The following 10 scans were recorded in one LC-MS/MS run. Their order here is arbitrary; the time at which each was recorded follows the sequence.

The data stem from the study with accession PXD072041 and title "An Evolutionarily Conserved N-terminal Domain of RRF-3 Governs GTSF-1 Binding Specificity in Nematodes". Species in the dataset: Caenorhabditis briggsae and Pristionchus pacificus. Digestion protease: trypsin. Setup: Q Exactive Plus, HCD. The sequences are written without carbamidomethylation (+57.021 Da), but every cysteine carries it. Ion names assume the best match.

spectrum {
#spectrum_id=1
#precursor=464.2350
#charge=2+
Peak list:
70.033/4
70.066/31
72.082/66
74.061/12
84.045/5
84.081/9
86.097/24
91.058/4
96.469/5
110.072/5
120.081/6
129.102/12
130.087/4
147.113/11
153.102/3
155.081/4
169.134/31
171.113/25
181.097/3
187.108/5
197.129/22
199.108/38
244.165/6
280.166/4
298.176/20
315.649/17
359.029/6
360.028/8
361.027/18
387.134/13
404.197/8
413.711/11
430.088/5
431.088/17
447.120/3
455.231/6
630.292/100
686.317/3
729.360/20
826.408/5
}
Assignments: 630.292 [y5]; 72.082 [V immonium]; 199.108 [b2]; 70.066 [P immonium]; 169.134 [internal-PV-CO]; 171.113 [a2]; 197.129 [internal-PV]; 298.176 [b3]; 729.360 [y6]; 315.649 [y5^2+]; 387.134 [internal-PEC]; 74.061 [a1]; 129.102 [y1-H2O]; 413.711 [y7^2+]; 147.113 [y1]; 84.081 [K-NH3 immonium]; 404.197 [y3]; 455.231 [parent-H2O^2+]; 244.165 [y2]; 826.408 [y7]; 84.045 [E-H2O immonium]; 280.166 [b3-H2O]; 130.087 [y1-NH3]; 181.097 [b2-H2O]
Match: TPVPECPK
Probability correct: 0.99
Eluted at 29.8 min

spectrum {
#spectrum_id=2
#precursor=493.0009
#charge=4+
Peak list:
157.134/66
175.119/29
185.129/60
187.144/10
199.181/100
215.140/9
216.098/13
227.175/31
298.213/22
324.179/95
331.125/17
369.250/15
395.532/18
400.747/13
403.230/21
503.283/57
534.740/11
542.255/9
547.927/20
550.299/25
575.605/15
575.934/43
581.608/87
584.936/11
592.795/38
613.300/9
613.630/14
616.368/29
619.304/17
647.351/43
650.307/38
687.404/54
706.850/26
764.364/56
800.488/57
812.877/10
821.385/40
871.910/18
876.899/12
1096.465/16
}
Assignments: 199.181 [a2]; 324.179 [y5^2+]; 581.608 [y14^3+]; 764.364 [y12^2+]; 647.351 [y5]; 821.385 [y13^2+]; 592.795 [y9^2+]; 650.307 [y10^2+]; 227.175 [b2]; 175.119 [y1]; 706.850 [y11^2+]; 550.299 [y4]; 403.230 [y3]; 547.927 [y13^3+]; 395.532 [y9^3+]; 871.910 [y14^2+]; 331.125 [internal-TND]; 619.304 [y15^3+]; 216.098 [internal-TN]; 812.877 [y13-NH3^2+]; 187.144 [internal-LT-CO]; 215.140 [internal-LT]
Match: LLTNDIDERDHPFIDR
Probability correct: 0.99
Further peaks fit a co-eluting peptide: AIIAIPSATK [z=2] - 185.129 [b2]; 298.213 [b3]; 369.250 [b4]; 503.283 [y5]; 616.368 [y6]; 687.404 [y7]; 800.488 [y8]
Eluted at 66.8 min

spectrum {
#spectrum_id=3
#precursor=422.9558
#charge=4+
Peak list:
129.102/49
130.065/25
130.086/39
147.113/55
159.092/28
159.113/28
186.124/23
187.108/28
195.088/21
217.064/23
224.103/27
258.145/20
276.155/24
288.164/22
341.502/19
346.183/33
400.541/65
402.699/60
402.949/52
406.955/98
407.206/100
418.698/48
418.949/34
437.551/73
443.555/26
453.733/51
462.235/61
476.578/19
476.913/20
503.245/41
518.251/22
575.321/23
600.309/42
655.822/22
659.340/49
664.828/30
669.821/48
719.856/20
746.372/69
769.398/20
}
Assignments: 407.206 [parent-CH4SO^4+ isotope]; 406.955 [parent-CH4SO^4+]; 400.541 [y10^3+]; 462.235 [y3]; 147.113 [y1]; 453.733 [y7^2+]; 129.102 [y1-H2O]; 418.698 [parent-NH3^4+]; 600.309 [y10^2+]; 130.086 [y1-NH3]; 418.949 [parent-NH3^4+ isotope]; 664.828 [y11^2+]; 159.092 [W immonium]; 443.555 [y11^3+]; 276.155 [y2]; 575.321 [y4]; 288.164 [y4^2+]; 655.822 [y11-H2O^2+]; 258.145 [y2-H2O]; 476.913 [y12^3+ isotope]; 769.398 [y6]; 476.578 [y12^3+]
Match: M(+15.99)NVEGHVHGHIWEK
Probability correct: 0.99
Eluted at 31.9 min

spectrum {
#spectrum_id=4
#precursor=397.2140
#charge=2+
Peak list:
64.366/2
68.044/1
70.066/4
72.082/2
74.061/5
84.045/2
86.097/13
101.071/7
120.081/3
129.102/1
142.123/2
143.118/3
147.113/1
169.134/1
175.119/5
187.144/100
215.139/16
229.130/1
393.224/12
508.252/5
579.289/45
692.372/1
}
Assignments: 187.144 [a2]; 579.289 [y5]; 215.139 [b2]; 86.097 [L/I immonium]; 393.224 [y3]; 508.252 [y4]; 74.061 [a1]; 175.119 [y1]; 120.081 [F immonium]; 229.130 [y2-NH3]; 692.372 [y6]
Match: TIADFAR
Probability correct: 0.99
Eluted at 48.8 min

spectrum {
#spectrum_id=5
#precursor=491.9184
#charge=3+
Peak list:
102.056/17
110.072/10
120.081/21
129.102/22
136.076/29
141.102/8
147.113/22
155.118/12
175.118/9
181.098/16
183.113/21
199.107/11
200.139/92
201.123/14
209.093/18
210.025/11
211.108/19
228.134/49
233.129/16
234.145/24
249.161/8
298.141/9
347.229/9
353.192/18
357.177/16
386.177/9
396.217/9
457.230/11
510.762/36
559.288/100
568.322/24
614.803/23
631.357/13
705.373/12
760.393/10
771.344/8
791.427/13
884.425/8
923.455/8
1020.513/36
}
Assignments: 559.288 [y9^2+]; 200.139 [a2]; 228.134 [b2]; 510.762 [y8^2+]; 1020.513 [y8]; 136.076 [Y immonium]; 234.145 [y2]; 614.803 [y10-H2O^2+]; 129.102 [y1-H2O]; 147.113 [y1]; 120.081 [F immonium]; 183.113 [internal-LS-H2O]; 211.108 [b2-NH3]; 102.056 [E immonium]; 357.177 [b3]; 201.123 [internal-LS]; 631.357 [y5]; 760.393 [y6]; 110.072 [H immonium]; 347.229 [y3]; 923.455 [y7]; 771.344 [internal-PPYEFH]
Match: NLEPPYEFHLSK
Probability correct: 0.99
Eluted at 74.8 min

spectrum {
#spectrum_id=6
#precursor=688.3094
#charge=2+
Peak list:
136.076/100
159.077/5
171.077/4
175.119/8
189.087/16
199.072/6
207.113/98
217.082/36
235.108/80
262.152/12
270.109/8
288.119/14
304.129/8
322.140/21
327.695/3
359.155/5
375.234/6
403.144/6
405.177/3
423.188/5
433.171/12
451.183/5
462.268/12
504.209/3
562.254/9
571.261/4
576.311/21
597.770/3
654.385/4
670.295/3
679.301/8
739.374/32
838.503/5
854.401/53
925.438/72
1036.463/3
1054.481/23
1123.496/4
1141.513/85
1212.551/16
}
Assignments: 136.076 [Y immonium]; 207.113 [a2]; 1141.513 [y10]; 235.108 [b2]; 925.438 [y8]; 854.401 [y7]; 217.082 [internal-SE]; 739.374 [y6]; 1054.481 [y9]; 322.140 [b3]; 576.311 [y5]; 189.087 [internal-SE-CO]; 1212.551 [y11]; 288.119 [internal-ASE]; 462.268 [y4]; 433.171 [b4-H2O]; 262.152 [y2]; 562.254 [y10-H2O^2+]; 270.109 [internal-ASE-H2O]; 679.301 [parent-H2O^2+]; 175.119 [y1]; 304.129 [b3-H2O]; 403.144 [internal-SEAD]; 199.072 [internal-SE-H2O]; 375.234 [y3]; 451.183 [b4]; 159.077 [internal-AS]; 423.188 [a4]; 359.155 [internal-ASEA]; 1123.496 [y10-H2O]; 571.261 [y10^2+]; 597.770 [y11-H2O^2+]; 504.209 [b5-H2O]; 1036.463 [y9-H2O]
Match: YASEADYNSLSR
Probability correct: 0.99
Eluted at 46.0 min

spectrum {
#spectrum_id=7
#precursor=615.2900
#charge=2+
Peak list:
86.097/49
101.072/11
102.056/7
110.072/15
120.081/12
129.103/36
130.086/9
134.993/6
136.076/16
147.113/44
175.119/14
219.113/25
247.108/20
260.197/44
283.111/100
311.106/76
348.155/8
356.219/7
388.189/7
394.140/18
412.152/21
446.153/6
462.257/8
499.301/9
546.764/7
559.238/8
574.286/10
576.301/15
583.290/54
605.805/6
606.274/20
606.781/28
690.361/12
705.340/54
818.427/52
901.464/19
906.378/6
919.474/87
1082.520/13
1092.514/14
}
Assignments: 283.111 [a2]; 919.474 [y8]; 311.106 [b2]; 583.290 [parent-CH4SO^2+]; 705.340 [y6]; 818.427 [y7]; 86.097 [L/I immonium]; 260.197 [y2]; 147.113 [y1]; 129.103 [y1-H2O]; 606.781 [parent-NH3^2+]; 412.152 [b3]; 247.108 [b2-CH4SO]; 901.464 [y8-H2O]; 394.140 [b3-H2O]; 136.076 [Y immonium]; 576.301 [y5]; 130.086 [y1-NH3]; 462.257 [y4]; 348.155 [b3-CH4SO]; 102.056 [E immonium]; 446.153 [internal-ENSD]
Match: M(+15.99)YTIENSDIK
Probability correct: 0.99
Eluted at 48.3 min

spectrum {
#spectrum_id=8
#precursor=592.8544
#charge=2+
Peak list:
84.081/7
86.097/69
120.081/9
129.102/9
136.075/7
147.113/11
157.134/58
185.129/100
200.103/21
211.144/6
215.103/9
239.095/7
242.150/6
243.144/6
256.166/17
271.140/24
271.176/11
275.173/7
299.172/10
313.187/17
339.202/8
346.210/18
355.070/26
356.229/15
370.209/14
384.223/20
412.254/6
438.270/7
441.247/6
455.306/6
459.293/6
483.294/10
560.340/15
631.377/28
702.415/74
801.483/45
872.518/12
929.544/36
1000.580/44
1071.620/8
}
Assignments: 185.129 [b2]; 702.415 [y7]; 86.097 [L/I immonium]; 157.134 [a2]; 801.483 [y8]; 1000.580 [y11]; 929.544 [y10]; 631.377 [y6]; 271.140 [internal-AAGA]; 200.103 [internal-AQ]; 384.223 [b5]; 346.210 [y3]; 313.187 [b4]; 256.166 [b3]; 356.229 [a5]; 560.340 [y5]; 872.518 [y9]; 147.113 [y1]; 483.294 [b6]; 299.172 [internal-AGAV]; 129.102 [y1-H2O]; 1071.620 [y12]; 275.173 [y2]; 84.081 [K-NH3 immonium]; 459.293 [y4]; 242.150 [internal-AVA]
Match: LAAGAVAATIAQK
Probability correct: 0.99
Eluted at 60.9 min

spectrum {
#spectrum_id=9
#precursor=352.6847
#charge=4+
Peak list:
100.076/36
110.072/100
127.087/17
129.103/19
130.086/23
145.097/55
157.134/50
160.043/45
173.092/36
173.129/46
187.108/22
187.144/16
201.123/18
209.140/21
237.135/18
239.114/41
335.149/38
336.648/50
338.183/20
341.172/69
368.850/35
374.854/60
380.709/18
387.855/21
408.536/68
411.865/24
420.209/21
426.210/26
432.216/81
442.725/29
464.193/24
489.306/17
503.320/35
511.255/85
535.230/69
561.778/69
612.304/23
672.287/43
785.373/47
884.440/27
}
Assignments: 110.072 [H immonium]; 511.255 [y8^2+]; 432.216 [y11^3+]; 535.230 [y4]; 341.172 [y8^3+]; 561.778 [y9^2+]; 408.536 [y10^3+]; 374.854 [y9^3+]; 145.097 [internal-AT-CO]; 336.648 [y5^2+]; 157.134 [a2]; 785.373 [y6]; 672.287 [y5]; 239.114 [internal-TH]; 335.149 [y2]; 173.092 [internal-AT]; 442.725 [y7^2+]; 884.440 [y7]; 464.193 [y3]; 612.304 [y10^2+]; 209.140 [internal-HV-CO]; 338.183 [internal-THV]; 237.135 [internal-HV]
Match: LATTHVIHAECR
Probability correct: 0.99
Eluted at 27.6 min

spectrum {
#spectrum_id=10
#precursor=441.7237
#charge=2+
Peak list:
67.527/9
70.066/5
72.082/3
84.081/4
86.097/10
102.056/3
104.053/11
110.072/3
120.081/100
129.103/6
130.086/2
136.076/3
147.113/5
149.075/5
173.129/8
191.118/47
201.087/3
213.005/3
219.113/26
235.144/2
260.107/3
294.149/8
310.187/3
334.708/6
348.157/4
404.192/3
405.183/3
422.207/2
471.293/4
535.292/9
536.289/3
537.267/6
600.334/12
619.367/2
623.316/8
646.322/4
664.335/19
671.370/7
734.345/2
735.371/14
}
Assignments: 120.081 [F immonium]; 191.118 [a2]; 219.113 [b2]; 664.335 [y5]; 735.371 [y6]; 600.334 [y5-CH4SO]; 104.053 [M immonium]; 86.097 [L/I immonium]; 535.292 [y4]; 294.149 [y2]; 671.370 [y6-CH4SO]; 129.103 [y1-H2O]; 147.113 [y1]; 84.081 [K-NH3 immonium]; 348.157 [b3]; 646.322 [y5-H2O]; 471.293 [y4-CH4SO]; 201.087 [internal-AE]; 102.056 [E immonium]; 405.183 [y3-NH3]; 422.207 [y3]; 130.086 [y1-NH3]
Match: FAELQM(+15.99)K
Probability correct: 0.99
Eluted at 35.9 min